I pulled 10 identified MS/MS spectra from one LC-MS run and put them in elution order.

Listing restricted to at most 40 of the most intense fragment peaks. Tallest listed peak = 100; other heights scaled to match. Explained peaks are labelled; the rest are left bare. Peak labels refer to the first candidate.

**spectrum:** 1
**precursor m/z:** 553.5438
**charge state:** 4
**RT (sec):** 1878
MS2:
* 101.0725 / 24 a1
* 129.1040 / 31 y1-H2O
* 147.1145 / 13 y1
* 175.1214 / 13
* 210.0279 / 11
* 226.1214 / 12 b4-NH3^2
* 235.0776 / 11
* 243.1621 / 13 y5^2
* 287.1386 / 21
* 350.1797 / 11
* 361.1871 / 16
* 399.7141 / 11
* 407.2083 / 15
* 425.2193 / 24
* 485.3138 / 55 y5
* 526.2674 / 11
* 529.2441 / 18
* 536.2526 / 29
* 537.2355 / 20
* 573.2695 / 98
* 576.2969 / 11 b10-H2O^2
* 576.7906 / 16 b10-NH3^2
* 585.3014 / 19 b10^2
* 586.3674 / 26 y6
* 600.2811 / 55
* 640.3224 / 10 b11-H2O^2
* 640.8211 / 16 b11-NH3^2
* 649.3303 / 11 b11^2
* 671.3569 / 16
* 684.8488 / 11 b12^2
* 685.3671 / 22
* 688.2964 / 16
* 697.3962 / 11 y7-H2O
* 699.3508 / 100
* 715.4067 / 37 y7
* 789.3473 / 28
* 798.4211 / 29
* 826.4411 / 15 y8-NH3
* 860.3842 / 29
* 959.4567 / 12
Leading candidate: QNKPSKEELDQAQETPAGIK
Confidence in the match: 90%
Lower-ranked matches: nothing close
Modifications: none; Calculated mass: 2210.1179 Da; Bonds covered: 7 of 19; Protein match: RNA polymerase sigma factor SigA (rpoD, A0AB35G0F0); Position in protein: 135-154; Residues whose order the peaks leave open: Q1-D10, P16-I19
Further peaks fit a co-eluting peptide: REGADAVVATDPDADR, 3+, precursor 553.27. Ions: 175.1214 = y1; 361.1871 = y3; 529.2441 = b5; 573.2695 = y5; 600.2811 = b6; 688.2964 = y6; 699.3508 = b7; 789.3473 = y7; 798.4211 = b8; 860.3842 = y8; 959.4567 = y9

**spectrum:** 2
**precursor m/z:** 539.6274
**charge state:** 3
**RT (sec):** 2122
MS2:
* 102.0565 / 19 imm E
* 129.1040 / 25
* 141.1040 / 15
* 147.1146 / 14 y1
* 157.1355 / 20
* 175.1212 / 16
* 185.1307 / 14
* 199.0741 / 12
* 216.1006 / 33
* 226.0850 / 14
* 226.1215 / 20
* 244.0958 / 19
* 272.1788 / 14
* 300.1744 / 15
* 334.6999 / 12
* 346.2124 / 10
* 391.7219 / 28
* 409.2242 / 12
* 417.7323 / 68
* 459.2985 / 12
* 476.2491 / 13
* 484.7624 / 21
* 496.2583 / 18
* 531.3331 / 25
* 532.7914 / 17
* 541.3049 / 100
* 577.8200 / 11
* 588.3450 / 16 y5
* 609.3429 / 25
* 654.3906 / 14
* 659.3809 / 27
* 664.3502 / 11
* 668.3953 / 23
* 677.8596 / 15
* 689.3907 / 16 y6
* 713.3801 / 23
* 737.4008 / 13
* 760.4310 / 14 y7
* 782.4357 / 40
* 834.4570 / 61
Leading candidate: VKNLSDAEATQLAEK
Confidence in the match: 90%
Lower-ranked matches: nothing close
Modifications: none; Calculated mass: 1615.8417 Da; Bonds covered: 4 of 14; Protein match: ABC-type polar amino acid transport system, ATPase component (C122C_1854, A0A9Q3XTI7); Position in protein: 109-123; Residues whose order the peaks leave open: V1-E8, Q11-E14

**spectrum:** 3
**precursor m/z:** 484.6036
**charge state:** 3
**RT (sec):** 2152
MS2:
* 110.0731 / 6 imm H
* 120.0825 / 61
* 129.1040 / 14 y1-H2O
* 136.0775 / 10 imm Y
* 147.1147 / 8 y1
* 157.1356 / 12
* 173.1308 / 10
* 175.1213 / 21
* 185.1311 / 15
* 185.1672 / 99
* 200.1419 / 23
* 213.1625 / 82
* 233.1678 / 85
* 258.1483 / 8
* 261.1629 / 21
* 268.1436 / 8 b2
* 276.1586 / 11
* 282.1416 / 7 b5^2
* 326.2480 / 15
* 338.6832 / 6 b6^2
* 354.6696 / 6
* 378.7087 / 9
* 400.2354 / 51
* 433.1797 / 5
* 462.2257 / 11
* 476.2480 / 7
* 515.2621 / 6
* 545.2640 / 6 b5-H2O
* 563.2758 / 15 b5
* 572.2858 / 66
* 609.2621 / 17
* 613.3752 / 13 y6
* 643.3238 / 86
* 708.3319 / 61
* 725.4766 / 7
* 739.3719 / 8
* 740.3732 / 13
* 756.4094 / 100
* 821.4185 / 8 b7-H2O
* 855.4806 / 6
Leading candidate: [-17.0265]-QRGTHIYPGVNVK
Confidence in the match: 90%
Lower-ranked matches: nothing close
Modifications: cyclisation to pyroglutamate on the N-terminus; Calculated mass: 1450.7681 Da; Bonds covered: 5 of 12; Residues whose order the peaks leave open: Q1-R2, G3-H5, P8-V12
Further peaks fit a co-eluting peptide: LVIAGDGPAR, 2+, precursor 484.79. Ions: 175.1213 = y1; 213.1625 = b2; 326.2480 = b3; 400.2354 = y4; 515.2621 = y5; 572.2858 = y6; 643.3238 = y7; 756.4094 = y8; 855.4806 = y9

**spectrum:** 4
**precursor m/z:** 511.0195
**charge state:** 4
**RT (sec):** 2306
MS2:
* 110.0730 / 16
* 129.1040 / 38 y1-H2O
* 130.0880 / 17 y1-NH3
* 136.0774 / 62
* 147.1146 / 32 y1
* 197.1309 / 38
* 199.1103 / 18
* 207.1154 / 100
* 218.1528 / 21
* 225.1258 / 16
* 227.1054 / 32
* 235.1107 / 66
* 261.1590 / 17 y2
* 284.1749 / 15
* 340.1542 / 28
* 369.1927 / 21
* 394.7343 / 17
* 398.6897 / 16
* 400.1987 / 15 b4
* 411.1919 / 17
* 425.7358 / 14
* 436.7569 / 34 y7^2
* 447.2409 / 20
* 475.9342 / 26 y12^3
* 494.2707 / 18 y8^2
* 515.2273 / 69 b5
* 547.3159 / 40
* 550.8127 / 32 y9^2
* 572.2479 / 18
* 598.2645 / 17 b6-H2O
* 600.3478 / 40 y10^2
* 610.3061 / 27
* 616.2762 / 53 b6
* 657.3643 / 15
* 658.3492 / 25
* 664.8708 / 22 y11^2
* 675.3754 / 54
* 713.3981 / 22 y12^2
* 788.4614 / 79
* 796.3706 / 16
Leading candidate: GRADDTPEVIDNRLEVNK
Confidence in the match: 99%
Lower-ranked matches: nothing close
Modifications: none; Calculated mass: 2040.0236 Da; Bonds covered: 10 of 17; Residues whose order the peaks leave open: G1-D4, N12-V16

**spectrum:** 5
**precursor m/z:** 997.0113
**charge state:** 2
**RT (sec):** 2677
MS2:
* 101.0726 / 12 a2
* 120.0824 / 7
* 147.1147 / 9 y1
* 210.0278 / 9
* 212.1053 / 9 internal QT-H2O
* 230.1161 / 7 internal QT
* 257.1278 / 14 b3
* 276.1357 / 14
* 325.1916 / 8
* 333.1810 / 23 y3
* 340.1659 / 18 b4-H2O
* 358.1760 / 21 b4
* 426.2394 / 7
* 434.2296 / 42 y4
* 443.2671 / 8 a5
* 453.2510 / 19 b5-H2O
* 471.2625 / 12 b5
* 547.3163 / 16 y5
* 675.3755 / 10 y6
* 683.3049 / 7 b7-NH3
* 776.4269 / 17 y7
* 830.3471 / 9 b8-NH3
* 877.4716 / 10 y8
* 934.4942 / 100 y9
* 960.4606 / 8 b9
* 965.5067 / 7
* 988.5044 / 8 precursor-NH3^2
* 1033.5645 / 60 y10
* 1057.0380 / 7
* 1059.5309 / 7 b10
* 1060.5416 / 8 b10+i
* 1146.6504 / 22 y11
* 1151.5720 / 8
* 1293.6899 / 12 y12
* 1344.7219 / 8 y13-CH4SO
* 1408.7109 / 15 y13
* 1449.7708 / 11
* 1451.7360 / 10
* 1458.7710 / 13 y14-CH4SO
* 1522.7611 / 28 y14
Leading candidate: AGQTLNDM[+15.9949]IVGTTQITGEK
Confidence in the match: 99%
Lower-ranked matches: nothing close
Modifications: oxidation on M8; Calculated mass: 1991.9834 Da; Bonds covered: 15 of 18; Protein match: Elongation factor Ts (tsf, A0A9Q3T072); Position in protein: 117-135; Residues whose order the peaks leave open: A1-Q3, G17-E18

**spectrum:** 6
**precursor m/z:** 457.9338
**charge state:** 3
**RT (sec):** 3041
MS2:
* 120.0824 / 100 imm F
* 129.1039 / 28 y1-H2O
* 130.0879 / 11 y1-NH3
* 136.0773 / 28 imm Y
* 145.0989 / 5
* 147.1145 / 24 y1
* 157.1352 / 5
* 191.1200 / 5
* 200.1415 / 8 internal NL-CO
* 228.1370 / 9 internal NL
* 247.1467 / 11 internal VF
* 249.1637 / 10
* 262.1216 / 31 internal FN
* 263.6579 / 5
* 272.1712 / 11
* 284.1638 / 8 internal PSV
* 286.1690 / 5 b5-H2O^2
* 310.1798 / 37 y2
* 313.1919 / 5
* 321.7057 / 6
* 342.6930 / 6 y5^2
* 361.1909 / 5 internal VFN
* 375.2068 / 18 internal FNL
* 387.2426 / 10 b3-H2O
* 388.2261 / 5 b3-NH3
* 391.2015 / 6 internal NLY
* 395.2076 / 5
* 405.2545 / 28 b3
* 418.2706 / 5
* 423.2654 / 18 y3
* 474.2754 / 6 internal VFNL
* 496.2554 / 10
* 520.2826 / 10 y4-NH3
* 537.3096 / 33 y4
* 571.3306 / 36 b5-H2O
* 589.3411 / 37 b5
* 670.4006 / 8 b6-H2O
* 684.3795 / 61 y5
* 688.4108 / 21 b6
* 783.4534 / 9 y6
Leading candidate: KLYPSVFNLYK
Confidence in the match: 99%
Lower-ranked matches: nothing close
Modifications: none; Calculated mass: 1370.7598 Da; Bonds covered: 7 of 10; Residues whose order the peaks leave open: K1-Y3, P4-S5

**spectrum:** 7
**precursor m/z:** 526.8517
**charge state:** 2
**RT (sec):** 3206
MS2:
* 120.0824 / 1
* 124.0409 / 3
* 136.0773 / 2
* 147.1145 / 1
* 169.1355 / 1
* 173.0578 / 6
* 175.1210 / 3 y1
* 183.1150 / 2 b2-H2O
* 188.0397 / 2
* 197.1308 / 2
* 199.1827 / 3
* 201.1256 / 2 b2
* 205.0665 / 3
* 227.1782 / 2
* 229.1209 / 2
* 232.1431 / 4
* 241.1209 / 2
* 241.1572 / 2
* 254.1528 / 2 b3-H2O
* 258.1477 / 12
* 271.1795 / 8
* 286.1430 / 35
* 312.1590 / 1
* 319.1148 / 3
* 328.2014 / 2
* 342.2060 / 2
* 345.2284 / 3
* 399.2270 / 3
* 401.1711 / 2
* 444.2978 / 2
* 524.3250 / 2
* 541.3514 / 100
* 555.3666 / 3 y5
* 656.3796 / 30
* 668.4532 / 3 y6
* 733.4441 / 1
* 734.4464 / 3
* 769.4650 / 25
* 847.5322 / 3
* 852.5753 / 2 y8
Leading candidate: VTALIAPLVR
Confidence in the match: 90%
Lower-ranked matches: nothing close
Modifications: none; Calculated mass: 1051.6754 Da; Bonds covered: 4 of 9; Protein match: CCA-adding enzyme (cca, A0AB35G0R6); Position in protein: 287-296; Residues whose order the peaks leave open: V1-T2, A3-L4, A6-V9
Further peaks fit a co-eluting peptide: DGLLDPVIGR, 2+, precursor 527.80. Ions: 173.0578 = b2; 232.1431 = y2; 286.1430 = b3; 345.2284 = y3; 399.2270 = b4; 444.2978 = y4; 541.3514 = y5; 656.3796 = y6; 769.4650 = y7

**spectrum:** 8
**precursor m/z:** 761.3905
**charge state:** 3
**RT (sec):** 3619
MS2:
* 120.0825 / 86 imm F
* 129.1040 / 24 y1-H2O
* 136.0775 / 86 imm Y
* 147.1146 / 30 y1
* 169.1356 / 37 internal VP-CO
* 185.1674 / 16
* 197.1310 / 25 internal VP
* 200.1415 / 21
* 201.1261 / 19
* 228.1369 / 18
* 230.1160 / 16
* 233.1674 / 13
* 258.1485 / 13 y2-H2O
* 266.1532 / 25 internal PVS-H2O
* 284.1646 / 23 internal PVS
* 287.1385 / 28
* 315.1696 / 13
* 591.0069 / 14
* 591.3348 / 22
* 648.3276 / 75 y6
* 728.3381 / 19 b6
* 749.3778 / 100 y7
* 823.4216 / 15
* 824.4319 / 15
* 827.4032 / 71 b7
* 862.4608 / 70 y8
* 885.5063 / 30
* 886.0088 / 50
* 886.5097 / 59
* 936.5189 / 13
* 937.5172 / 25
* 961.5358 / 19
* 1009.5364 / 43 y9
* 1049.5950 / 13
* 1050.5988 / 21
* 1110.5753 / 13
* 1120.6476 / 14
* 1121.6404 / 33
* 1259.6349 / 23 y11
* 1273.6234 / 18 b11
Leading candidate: DKYSSFVPVSYFLTGSDIEK
Confidence in the match: 90%
Lower-ranked matches: nothing close
Modifications: none; Calculated mass: 2281.1154 Da; Bonds covered: 8 of 19; Residues whose order the peaks leave open: D1-F6, P8-V9, S10-Y11, G15-E19

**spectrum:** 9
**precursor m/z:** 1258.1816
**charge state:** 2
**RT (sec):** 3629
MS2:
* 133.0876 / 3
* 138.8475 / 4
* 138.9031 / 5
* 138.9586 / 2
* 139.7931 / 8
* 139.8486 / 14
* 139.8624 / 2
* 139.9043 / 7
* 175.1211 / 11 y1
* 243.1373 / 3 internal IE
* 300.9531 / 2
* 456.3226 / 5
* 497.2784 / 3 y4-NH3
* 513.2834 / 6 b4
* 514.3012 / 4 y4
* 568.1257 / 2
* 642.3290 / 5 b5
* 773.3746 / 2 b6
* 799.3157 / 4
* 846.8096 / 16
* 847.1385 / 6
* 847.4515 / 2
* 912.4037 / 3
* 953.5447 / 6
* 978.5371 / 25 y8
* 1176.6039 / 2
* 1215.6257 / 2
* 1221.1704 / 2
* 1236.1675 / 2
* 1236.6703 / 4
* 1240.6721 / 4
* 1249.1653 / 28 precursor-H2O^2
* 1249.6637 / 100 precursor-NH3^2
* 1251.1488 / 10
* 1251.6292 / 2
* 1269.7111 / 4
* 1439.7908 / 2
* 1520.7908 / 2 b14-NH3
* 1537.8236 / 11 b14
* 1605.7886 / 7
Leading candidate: QLRDEMPIGVLAVDSIYTPIER
Confidence in the match: 90%
Lower-ranked matches: nothing close
Modifications: none; Calculated mass: 2514.3152 Da; Bonds covered: 6 of 21; Protein match: DNA-directed RNA polymerase subunit alpha (rpoA, A0AB35G077); Position in protein: 154-175; Residues whose order the peaks leave open: Q1-D4, P7-D14, S15-T18, P19-E21

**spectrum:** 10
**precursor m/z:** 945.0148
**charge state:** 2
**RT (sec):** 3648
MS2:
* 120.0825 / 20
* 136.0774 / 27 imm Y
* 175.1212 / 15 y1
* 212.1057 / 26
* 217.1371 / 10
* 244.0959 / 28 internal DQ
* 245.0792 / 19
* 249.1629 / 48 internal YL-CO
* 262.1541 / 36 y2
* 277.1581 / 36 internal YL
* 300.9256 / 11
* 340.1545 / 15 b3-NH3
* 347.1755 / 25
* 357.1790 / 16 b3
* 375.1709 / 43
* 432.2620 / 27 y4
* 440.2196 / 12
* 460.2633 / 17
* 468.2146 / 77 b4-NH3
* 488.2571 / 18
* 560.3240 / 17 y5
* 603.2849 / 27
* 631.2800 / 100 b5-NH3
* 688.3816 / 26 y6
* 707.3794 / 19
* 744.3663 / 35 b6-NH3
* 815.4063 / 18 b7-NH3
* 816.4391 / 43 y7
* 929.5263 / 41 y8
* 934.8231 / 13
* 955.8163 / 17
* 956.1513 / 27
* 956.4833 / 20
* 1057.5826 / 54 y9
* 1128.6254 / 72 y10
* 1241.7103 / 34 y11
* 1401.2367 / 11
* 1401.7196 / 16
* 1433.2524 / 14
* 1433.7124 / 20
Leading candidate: QIDQYLAQLQQQGISR
Confidence in the match: 90%
Lower-ranked matches: nothing close
Modifications: none; Calculated mass: 1887.9803 Da; Bonds covered: 11 of 15; Residues whose order the peaks leave open: Q1-D3, Q4-Y5, G13-I14

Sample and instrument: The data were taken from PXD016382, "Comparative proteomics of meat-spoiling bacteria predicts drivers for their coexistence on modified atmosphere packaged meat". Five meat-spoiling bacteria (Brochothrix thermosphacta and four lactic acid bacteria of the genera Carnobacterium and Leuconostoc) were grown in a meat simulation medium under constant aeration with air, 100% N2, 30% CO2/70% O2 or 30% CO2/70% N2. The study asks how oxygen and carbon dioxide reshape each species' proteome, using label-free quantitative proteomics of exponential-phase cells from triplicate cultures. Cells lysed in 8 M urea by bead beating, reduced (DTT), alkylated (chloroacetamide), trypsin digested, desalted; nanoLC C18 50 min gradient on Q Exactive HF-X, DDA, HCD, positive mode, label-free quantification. Sample details: material: bacterial cells; medium: meat simulation medium; time: exponential growth phase. The digestion used trypsin. The spectra come from Q Exactive HF-X, and fragmentation was by HCD.